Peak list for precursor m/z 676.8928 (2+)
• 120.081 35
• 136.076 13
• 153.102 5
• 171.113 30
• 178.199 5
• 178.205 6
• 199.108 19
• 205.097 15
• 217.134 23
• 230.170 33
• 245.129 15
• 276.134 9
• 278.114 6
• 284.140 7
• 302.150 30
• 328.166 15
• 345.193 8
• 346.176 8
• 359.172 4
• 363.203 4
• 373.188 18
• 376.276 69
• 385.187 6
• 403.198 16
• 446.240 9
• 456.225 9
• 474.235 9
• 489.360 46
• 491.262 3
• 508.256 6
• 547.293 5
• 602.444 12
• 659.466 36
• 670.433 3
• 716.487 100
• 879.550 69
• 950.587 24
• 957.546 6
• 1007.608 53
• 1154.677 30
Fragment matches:
* 376.276 = y1 +K[+229.1629]
* 489.360 = y2 +L
* 602.444 = y3 +L
* 659.466 = y4 +G
* 716.487 = y5 +G
* 879.550 = y6 +Y
* 950.587 = y7 +A
* 1007.608 = y8 +G
* 1154.677 = y9 +F
* 199.108 = b2 +TP
* 346.176 = b3 +F
* 403.198 = b4 +G
* 474.235 = b5 +A
* 328.166 = b3-H2O
* 385.187 = b4-H2O
* 456.225 = b5-H2O
* 171.113 = a2
* 446.240 = a5
* 205.097 = FG internal
* 217.134 = PF-CO internal
* 245.129 = PF internal
* 276.134 = FGA internal
* 278.114 = YGG internal
* 302.150 = PFG internal
* 373.188 = PFGA internal
* 120.081 = immonium F
* 136.076 = immonium Y
* 230.170 = cleaved tag
Suggested sequence: TPFGAYGGLLK[+229.1629]
Posterior probability: 0.99
PTMs: a TMT 6/10/11-plex tag on K11
Monoisotopic mass: 1351.7703 Da
Share of listed intensity explained: 92%
Source protein: 3-ketoacyl-CoA thiolase, mitochondrial (Acaa2, Q8BWT1)
Protein positions: 15-25
Organism: Mus musculus
Measured neutral mass: 1351.771 Da

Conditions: The sample originates from Mus musculus. Proteolysis was carried out with trypsin. The spectra come from Orbitrap Fusion Lumos, and fragmentation was by HCD.